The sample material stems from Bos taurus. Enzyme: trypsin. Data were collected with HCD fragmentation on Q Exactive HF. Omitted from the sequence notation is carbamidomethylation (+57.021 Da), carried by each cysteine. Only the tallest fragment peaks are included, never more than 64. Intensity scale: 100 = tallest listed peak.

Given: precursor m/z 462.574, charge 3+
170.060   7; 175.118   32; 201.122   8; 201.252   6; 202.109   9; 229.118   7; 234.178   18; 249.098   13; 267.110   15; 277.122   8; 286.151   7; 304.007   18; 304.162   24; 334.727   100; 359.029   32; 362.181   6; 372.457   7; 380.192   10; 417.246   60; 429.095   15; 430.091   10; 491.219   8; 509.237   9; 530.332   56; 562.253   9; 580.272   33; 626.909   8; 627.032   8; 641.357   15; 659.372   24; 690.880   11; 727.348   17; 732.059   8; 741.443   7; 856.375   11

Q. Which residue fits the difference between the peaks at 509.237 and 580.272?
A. Gap of 71.035 observed, consistent with residue mass 71.037 for alanine (A).

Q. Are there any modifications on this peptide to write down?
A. No, there is none to report.

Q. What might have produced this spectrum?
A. EHLEAFELLER
Match confidence: 0.99
Alternatives: none

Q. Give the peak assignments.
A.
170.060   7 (n/a); 175.118   32 (y1); 201.122   8 (n/a); 201.252   6 (n/a); 202.109   9 (n/a); 229.118   7 (n/a); 234.178   18 (n/a); 249.098   13 (b2-H2O); 267.110   15 (b2); 277.122   8 (n/a); 286.151   7 (y2-H2O); 304.007   18 (n/a); 304.162   24 (y2); 334.727   100 (n/a); 359.029   32 (n/a); 362.181   6 (b3-H2O); 372.457   7 (n/a); 380.192   10 (b3); 417.246   60 (y3); 429.095   15 (n/a); 430.091   10 (n/a); 491.219   8 (b4-H2O); 509.237   9 (b4); 530.332   56 (y4); 562.253   9 (n/a); 580.272   33 (b5); 626.909   8 (n/a); 627.032   8 (n/a); 641.357   15 (y5-H2O); 659.372   24 (y5); 690.880   11 (n/a); 727.348   17 (b6); 732.059   8 (n/a); 741.443   7 (n/a); 856.375   11 (b7)

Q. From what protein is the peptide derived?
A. Tyrosine 3-monooxygenase (TH, P17289), residues 244 to 254.

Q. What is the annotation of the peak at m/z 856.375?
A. m/z 856.375 is assigned as b7, that is, the first 7 residues (EHLEAFE), charge 1+.